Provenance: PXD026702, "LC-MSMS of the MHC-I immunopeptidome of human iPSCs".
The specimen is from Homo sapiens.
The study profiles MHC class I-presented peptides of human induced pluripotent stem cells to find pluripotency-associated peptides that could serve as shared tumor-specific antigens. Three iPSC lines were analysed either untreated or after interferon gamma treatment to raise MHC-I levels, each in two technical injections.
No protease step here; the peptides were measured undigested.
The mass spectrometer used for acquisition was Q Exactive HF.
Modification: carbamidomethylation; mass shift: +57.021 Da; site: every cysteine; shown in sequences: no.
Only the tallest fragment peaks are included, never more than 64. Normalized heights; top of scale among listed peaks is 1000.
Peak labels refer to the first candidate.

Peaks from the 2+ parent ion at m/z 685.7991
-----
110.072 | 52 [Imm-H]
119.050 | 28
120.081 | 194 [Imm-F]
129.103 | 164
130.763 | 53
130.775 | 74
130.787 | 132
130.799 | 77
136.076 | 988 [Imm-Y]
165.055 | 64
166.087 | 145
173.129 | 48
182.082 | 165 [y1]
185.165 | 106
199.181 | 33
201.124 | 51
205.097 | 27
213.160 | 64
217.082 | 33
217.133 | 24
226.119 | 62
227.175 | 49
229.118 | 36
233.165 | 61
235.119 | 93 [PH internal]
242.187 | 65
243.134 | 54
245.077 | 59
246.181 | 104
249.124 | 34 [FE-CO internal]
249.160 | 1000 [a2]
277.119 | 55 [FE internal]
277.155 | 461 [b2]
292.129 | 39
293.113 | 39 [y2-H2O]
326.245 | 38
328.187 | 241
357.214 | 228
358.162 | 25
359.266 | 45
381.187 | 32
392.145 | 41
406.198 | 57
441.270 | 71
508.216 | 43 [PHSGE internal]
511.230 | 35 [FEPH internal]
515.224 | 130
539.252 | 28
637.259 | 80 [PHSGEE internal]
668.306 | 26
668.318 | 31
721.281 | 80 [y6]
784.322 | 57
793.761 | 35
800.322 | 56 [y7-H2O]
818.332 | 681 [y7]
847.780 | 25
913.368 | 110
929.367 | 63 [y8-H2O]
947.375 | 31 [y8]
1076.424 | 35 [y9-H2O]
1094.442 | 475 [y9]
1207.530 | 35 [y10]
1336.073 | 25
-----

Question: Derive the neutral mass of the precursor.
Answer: Using (m/z − 1.00728) × 2, the mass is 1369.584 Da.

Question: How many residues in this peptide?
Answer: The peptide has 11 residues.

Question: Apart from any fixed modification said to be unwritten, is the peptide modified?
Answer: No modifications to list.

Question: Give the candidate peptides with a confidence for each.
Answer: YLFEPHSGEEY (0.99)

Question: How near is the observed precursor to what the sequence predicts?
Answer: The m/z should be 685.7986 in theory, so the error is +0.7 ppm.